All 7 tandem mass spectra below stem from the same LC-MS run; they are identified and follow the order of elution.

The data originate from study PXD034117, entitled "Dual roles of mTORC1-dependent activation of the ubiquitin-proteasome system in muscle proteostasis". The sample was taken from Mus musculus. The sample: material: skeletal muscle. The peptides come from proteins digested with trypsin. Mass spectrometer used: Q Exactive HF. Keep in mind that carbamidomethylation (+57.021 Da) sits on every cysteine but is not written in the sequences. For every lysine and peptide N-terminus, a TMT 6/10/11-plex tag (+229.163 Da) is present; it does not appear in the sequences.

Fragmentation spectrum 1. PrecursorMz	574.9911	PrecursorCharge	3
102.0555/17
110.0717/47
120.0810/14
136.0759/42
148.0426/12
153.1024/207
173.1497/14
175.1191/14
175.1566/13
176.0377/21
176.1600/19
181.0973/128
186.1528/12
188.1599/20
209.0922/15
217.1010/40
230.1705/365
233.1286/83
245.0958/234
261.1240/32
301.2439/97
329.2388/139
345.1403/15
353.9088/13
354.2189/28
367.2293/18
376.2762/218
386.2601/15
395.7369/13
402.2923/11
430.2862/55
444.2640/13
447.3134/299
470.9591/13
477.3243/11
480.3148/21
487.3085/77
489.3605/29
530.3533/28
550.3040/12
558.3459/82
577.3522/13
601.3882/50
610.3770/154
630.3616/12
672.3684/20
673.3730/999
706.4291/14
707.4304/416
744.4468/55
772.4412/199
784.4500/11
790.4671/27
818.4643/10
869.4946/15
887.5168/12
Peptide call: VTGADVPM[Oxidation]PYAK
Assignment confidence: firm, 99%
Intensity explained: 82%
Bonds covered: 11 of 11
Measured neutral mass: 1721.951 Da
Marked peaks: 673.3730 b5, 707.4304 y4, 230.1705 intact tag, 447.3134 y2, 245.0958 PM[Oxidation] internal, 376.2762 y1, 772.4412 b6, 610.3770 y3, 329.2388 b1, 301.2439 a1, 233.1286 PY-CO internal, 558.3459 b4, 487.3085 b3, 430.2862 b2, 744.4468 a6, 136.0759 immonium Y, 217.1010 PM[Oxidation]-CO internal, 261.1240 PY internal, 530.3533 a4, 354.2189 y4²⁺, 790.4671 y5-CH4SO, 345.1403 TGAD internal, 869.4946 b7, 887.5168 y6-CH4SO, 402.2923 a2

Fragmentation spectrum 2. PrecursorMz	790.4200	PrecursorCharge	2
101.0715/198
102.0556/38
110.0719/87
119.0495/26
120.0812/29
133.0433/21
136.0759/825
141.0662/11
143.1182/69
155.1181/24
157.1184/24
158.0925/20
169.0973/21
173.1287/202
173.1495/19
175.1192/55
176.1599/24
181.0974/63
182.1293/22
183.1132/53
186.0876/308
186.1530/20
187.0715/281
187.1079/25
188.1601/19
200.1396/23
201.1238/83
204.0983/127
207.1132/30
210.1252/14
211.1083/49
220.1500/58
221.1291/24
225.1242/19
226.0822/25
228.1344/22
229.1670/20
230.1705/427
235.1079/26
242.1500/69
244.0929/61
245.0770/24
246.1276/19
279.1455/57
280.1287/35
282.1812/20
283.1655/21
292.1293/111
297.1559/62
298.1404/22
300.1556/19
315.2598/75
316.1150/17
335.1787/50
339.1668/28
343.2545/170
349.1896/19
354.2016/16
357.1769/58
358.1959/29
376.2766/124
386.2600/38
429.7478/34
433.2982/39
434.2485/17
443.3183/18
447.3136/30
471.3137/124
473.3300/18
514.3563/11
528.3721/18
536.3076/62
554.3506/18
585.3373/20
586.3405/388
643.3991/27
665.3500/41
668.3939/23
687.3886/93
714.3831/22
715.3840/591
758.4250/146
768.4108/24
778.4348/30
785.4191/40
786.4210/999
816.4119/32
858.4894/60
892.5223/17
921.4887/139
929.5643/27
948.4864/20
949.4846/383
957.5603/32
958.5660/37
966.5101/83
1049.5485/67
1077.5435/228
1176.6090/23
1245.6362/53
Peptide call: LQDEAYQVSLQG
Assignment confidence: good, 90%
Intensity explained: 76%
Bonds covered: 9 of 11
Measured neutral mass: 1578.825 Da
Marked peaks: 786.4210 b5, 136.0759 immonium Y, 715.3840 b4, 230.1705 intact tag, 586.3405 b3, 949.4846 b6, 186.0876 y2-H2O, 187.0715 y2-NH3, 1077.5435 b7, 173.1287 SL-CO internal, 101.0715 immonium Q, 343.2545 b1, 758.4250 a5, 921.4887 a6, 204.0983 y2, 471.3137 b2, 292.1293 YQ internal, 687.3886 a4, 201.1238 SL internal, 315.2598 a1, 242.1500 LQ internal, 1049.5485 a7, 244.0929 QD internal, 1245.6362 b9-H2O, 183.1132 SL-H2O internal, 102.0556 immonium E, 207.1132 AY-CO internal, 235.1079 AY internal, 187.1079 VS internal, 245.0770 DE internal, 768.4108 b5-H2O, 200.1396 QV-CO internal, 1176.6090 b8, 228.1344 QV internal, 169.0973 VS-H2O internal, 300.1556 y3-NH3, 443.3183 a2, 316.1150 DEA internal

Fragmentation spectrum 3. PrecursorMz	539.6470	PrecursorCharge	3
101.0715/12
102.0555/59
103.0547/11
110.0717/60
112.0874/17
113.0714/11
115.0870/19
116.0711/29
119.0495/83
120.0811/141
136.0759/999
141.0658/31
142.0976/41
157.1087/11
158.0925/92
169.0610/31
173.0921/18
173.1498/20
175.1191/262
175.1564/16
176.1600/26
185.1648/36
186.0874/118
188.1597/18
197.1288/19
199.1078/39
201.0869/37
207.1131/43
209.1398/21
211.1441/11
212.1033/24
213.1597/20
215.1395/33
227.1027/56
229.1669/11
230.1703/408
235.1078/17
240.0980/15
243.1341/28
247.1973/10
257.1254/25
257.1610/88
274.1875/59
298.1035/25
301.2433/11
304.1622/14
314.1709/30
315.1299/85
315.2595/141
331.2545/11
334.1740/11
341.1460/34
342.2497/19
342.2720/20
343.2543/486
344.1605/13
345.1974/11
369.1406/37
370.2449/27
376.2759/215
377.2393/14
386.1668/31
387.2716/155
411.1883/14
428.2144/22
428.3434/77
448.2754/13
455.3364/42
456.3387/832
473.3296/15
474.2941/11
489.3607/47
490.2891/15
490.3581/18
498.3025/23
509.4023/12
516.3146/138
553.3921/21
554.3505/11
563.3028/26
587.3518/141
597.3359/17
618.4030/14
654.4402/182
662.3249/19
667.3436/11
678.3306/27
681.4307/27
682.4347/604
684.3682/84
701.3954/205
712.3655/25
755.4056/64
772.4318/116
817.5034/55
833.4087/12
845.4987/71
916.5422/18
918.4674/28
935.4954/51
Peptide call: LLPEYANAEIVR
Assignment confidence: firm, 99%
Intensity explained: 81%
Bonds covered: 11 of 11
Measured neutral mass: 1615.919 Da
Marked peaks: 136.0759 immonium Y, 456.3387 b2, 682.4347 b4, 343.2543 b1, 230.1703 intact tag, 175.1191 y1, 701.3954 y6, 654.4402 a4, 387.2716 y3, 587.3518 y5, 315.2595 a1, 516.3146 y4, 186.0874 AN internal, 772.4318 y7, 158.0925 y1-NH3, 257.1610 y2-NH3, 315.1299 NAE internal, 684.3682 y6-NH3, 428.3434 a2, 845.4987 b5, 755.4056 y7-NH3, 274.1875 y2, 102.0555 immonium E, 227.1027 PE internal, 817.5034 a5, 935.4954 y8, 207.1131 YA-CO internal, 199.1078 PE-CO internal, 201.0869 AE internal, 185.1648 IV-CO internal, 215.1395 EI-CO internal, 386.1668 ANAE internal, 314.1709 AEI internal, 918.4674 y8-NH3, 243.1341 EI internal, 370.2449 y3-NH3, 257.1254 ANA internal, 498.3025 y4-H2O, 428.2144 NAEI internal, 553.3921 b3, 213.1597 IV internal, 173.0921 AE-CO internal, 916.5422 b6, 112.0874 immonium R-NH3, 235.1078 YA internal, 157.1087 y1-H2O, 211.1441 LP internal

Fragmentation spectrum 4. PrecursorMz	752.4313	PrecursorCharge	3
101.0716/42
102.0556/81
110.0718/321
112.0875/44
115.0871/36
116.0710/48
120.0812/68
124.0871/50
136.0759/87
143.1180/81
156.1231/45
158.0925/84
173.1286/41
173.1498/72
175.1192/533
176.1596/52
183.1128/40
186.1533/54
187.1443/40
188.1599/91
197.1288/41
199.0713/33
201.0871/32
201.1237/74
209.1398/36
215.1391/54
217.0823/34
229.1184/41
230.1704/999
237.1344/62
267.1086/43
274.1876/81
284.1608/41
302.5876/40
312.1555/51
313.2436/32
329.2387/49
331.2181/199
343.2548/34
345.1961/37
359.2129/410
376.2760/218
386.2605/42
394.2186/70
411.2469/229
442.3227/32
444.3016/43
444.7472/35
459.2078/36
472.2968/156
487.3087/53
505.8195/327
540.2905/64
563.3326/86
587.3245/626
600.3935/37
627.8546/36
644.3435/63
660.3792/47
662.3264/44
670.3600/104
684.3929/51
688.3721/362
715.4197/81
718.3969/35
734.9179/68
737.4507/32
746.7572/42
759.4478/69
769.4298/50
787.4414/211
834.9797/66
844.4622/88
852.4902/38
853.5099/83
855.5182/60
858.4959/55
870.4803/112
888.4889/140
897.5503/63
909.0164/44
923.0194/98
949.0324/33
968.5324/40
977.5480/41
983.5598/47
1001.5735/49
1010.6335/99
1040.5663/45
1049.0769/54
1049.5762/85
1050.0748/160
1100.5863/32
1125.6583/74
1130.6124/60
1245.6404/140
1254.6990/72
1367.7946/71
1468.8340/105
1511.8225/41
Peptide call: ELDTVTLEDIKEHVR
Assignment confidence: firm, 99%
Intensity explained: 76%
Bonds covered: 14 of 14
Measured neutral mass: 2254.272 Da
Marked peaks: 230.1704 intact tag, 587.3245 b3, 175.1192 y1, 359.2129 b1, 688.3721 b4, 505.8195 y6²⁺, 110.0718 immonium H, 411.2469 y3, 787.4414 b5, 331.2181 a1, 472.2968 b2, 888.4889 b6, 1245.6404 b9, 870.4803 b6-H2O, 1468.8340 y10, 670.3600 b4-H2O, 1010.6335 y6, 923.0194 b12²⁺, 563.3326 y7²⁺, 158.0925 y1-NH3, 715.4197 EDIK internal, 274.1876 y2, 102.0556 immonium E, 201.1237 TV internal, 1125.6583 y7, 1254.6990 y8, 1367.7946 y9, 394.2186 y3-NH3, 759.4478 a5, 734.9179 y10²⁺, 834.9797 y12²⁺, 540.2905 y4, 897.5503 y5, 237.1344 HV internal, 1130.6124 b8, 858.4959 b11²⁺, 215.1391 TL internal, 487.3087 KE internal, 684.3929 y9²⁺, 769.4298 b5-H2O, 1001.5735 b7, 983.5598 b7-H2O, 660.3792 a4, 112.0875 immonium R-NH3, 267.1086 EH internal, 444.3016 a2, 746.7572 prec-NH3³⁺, 229.1184 LD internal, 197.1288 TL-H2O internal, 173.1286 TV-CO internal, 183.1128 TV-H2O internal, 187.1443 TL-CO internal, 600.3935 IKE internal, 627.8546 y8²⁺, 459.2078 TLED internal, 209.1398 HV-CO internal, 217.0823 DT internal, 949.0324 y14²⁺, 199.0713 DT-H2O internal, 737.4507 IKEH internal

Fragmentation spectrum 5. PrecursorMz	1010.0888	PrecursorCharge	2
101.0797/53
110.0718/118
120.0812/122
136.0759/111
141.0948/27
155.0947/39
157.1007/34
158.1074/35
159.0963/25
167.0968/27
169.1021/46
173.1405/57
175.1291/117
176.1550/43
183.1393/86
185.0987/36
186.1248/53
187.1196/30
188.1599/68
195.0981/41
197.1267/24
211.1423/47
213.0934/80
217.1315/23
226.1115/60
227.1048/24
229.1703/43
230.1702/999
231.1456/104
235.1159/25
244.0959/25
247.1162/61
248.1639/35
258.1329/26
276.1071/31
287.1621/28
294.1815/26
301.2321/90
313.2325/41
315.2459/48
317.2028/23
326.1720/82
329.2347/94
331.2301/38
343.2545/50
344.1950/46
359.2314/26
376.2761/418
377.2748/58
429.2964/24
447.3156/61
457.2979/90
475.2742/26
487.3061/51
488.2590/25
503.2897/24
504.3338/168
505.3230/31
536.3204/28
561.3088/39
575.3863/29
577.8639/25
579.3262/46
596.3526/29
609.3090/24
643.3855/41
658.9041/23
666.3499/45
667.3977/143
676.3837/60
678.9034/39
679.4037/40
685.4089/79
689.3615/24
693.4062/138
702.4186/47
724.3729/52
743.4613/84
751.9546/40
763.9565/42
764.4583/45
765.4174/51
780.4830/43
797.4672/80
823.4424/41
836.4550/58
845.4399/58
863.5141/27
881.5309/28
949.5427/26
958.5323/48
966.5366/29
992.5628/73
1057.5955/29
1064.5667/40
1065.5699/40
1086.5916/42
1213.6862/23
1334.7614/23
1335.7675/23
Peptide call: VQLDCIVVGIPPPQVR
Assignment confidence: good, 90%
Intensity explained: 30%
Bonds covered: 10 of 15
Measured neutral mass: 2018.163 Da
Marked peaks: 230.1702 intact tag, 667.3977 b4-H2O, 693.4062 y6, 329.2347 b1, 457.2979 b2, 685.4089 b4, 676.3837 y6-NH3, 845.4399 b5, 958.5323 b6, 579.3262 y5-NH3, 1057.5955 b7, 596.3526 y5, 863.5141 y8, 1213.6862 b9, 1335.7675 y12 M+1, 1334.7614 y12

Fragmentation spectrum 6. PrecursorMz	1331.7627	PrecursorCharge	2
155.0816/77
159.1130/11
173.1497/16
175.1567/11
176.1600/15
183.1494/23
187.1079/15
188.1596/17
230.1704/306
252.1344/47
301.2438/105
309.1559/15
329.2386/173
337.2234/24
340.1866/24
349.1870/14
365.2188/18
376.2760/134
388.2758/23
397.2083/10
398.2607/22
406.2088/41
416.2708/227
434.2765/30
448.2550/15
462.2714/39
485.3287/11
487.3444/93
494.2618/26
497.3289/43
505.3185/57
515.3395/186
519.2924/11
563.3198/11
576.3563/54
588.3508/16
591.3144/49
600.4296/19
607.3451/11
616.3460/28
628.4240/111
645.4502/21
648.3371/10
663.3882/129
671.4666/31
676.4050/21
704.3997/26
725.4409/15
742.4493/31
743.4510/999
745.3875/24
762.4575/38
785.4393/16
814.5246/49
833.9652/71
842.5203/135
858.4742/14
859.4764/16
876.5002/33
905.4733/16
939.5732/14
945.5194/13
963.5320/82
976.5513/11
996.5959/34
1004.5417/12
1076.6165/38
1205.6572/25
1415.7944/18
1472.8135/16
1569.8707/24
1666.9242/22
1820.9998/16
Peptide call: VSVLDVPGPPGPIEISNVSAEK
Assignment confidence: firm, 99%
Intensity explained: 89%
Bonds covered: 20 of 21
Measured neutral mass: 2661.511 Da
Marked peaks: 743.4510 b5, 230.1704 intact tag, 416.2708 b2, 515.3395 b3, 329.2386 b1, 842.5203 b6, 376.2760 y1, 663.3882 y4, 628.4240 b4, 301.2438 a1, 487.3444 a3, 963.5320 y7, 155.0816 PG internal, 833.9652 y14²⁺, 505.3185 y2, 576.3563 y3, 591.3144 PPGPIE internal, 814.5246 a6, 252.1344 PGP internal, 497.3289 b3-H2O, 406.2088 PGPPG internal, 462.2714 PPGPI internal, 762.4575 y5, 1076.6165 y8, 996.5959 b8, 876.5002 y6, 494.2618 PGPIE internal, 1205.6572 y9, 1569.8707 y13, 340.1866 PIE internal, 388.2758 a2, 398.2607 b2-H2O, 1666.9242 y14, 600.4296 a4, 1415.7944 y11, 365.2188 PGPI internal, 785.4393 y13²⁺, 1472.8135 y12, 1820.9998 y16, 859.4764 y6-NH3, 725.4409 b5-H2O, 309.1559 GPPG internal, 187.1079 SV internal, 939.5732 b7, 349.1870 PGPP internal, 945.5194 y7-H2O, 607.3451 PGPIEI internal, 159.1130 SV-CO internal, 397.2083 GPIE internal

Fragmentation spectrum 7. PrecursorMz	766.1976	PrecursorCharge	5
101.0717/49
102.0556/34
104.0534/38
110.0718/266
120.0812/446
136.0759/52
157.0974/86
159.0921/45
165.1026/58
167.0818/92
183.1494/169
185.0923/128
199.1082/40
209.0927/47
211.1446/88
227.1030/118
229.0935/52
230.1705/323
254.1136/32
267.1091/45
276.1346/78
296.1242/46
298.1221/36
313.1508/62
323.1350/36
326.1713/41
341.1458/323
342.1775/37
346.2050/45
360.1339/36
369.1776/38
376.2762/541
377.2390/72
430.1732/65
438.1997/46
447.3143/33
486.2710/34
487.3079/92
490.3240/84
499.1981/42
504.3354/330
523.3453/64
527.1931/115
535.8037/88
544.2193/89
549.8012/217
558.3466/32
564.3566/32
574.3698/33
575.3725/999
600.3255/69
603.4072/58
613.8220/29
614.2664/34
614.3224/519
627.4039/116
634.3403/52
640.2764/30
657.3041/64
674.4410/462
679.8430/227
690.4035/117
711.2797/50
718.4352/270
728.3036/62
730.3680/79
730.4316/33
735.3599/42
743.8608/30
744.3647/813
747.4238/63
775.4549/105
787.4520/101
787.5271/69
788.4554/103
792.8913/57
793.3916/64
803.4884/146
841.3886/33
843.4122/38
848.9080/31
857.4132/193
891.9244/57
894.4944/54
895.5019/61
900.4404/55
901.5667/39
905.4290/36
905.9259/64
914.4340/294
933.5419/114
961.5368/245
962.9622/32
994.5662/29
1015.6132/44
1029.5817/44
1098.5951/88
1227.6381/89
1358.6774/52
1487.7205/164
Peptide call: FILDGWHEMEPENPLFQPSPSMNNLVAQK
Assignment confidence: firm, 99%
Intensity explained: 82%
Bonds covered: 21 of 28
Measured neutral mass: 3825.952 Da
Marked peaks: 575.3725 y3, 744.3647 b10²⁺, 376.2762 y1, 614.3224 b8²⁺, 674.4410 y4, 120.0812 immonium F, 504.3354 y2, 341.1458 PEN internal, 230.1705 intact tag, 914.4340 b13²⁺, 718.4352 b4, 110.0718 immonium H, 961.5368 b6, 679.8430 b9²⁺, 549.8012 b7²⁺, 857.4132 b12²⁺, 183.1494 PL-CO internal, 1487.7205 b10, 185.0923 PS internal, 227.1030 EP internal, 527.1931 HEME internal, 933.5419 a6, 775.4549 b5, 167.0818 PS-H2O internal, 487.3079 y2-NH3, 544.2193 PSMNN internal, 1227.6381 b8, 1098.5951 b7, 211.1446 PL internal, 157.0974 PS-CO internal, 490.3240 b2, 276.1346 FQ internal, 377.2390 b1, 787.5271 y5, 430.1732 PSMN internal, 793.3916 b11²⁺ M+1, 905.9259 b13-NH3²⁺, 657.3041 PSMNNL internal, 313.1508 QPS internal, 603.4072 b3, 792.8913 b11²⁺, 229.0935 NN internal, 1358.6774 b9, 101.0717 immonium Q, 209.0927 EP-H2O internal, 438.1997 PENP internal, 267.1091 HE internal, 159.0921 immonium W, 1015.6132 y7, 735.3599 b10-H2O²⁺, 199.1082 EP-CO internal, 901.5667 y6, 369.1776 PSPS internal, 104.0534 immonium M, 342.1775 NNL internal, 905.4290 b13-H2O²⁺, 323.1350 PEN-H2O internal, 360.1339 MNN internal, 102.0556 immonium E, 486.2710 PLFQ internal, 558.3466 y3-NH3, 962.9622 b14²⁺